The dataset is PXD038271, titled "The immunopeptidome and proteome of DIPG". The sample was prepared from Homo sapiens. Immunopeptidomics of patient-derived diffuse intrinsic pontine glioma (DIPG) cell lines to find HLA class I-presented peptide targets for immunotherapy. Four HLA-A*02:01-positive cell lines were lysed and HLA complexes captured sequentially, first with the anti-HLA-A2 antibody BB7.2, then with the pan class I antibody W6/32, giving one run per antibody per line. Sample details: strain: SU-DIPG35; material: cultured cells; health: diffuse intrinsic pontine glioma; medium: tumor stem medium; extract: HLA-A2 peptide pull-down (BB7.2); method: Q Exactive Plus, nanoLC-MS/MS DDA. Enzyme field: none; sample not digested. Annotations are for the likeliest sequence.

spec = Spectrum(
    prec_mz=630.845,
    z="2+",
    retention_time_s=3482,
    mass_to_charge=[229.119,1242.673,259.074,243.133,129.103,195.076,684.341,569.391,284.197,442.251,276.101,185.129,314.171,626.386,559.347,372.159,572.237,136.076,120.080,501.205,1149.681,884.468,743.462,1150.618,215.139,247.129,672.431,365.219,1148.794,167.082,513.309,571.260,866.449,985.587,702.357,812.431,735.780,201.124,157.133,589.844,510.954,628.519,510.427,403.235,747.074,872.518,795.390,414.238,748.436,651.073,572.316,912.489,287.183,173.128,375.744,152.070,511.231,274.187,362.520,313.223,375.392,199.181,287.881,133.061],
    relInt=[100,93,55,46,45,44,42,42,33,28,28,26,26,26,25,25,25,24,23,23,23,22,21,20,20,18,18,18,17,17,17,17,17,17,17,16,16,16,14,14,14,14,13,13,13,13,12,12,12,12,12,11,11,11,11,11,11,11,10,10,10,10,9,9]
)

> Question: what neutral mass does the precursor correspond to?
First m/z − 1.00728, then × 2: 1259.675 Da.

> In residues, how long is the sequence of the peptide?
Its length is 11 residues.

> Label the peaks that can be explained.
- y2-H2O+, 229.119
- y2+, 247.129
- b2-NH3+, 259.074
- b2+, 276.101
- AIK internal, 313.223
- LEA internal, 314.171
- b3-NH3+, 372.159
- b4-NH3+, 501.205
- y5+, 559.347
- b5-H2O+, 571.260
- b5-NH3+, 572.237
- b10++, 572.316
- y6+, 672.431
- b6-H2O+, 684.341
- b6+, 702.357
- y7+, 743.462
- b7-H2O+, 812.431
- y8+, 872.518
- b8-NH3+, 884.468
- y9+, 985.587

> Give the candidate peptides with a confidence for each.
{"QM[+15.9949]LEAIKALEV": "near certain, 99%"}

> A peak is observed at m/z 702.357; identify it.
m/z: 702.357 | Ion: b6+ | Description: the first 6 residues (QMLEAI), charge 1+

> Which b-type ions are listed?
b2, b6 and b10.

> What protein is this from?
Zinc finger protein 131 (ZNF131, P52739), residues 113 to 123.

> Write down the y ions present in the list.
y2, y5, y6, y7, y8 and y9.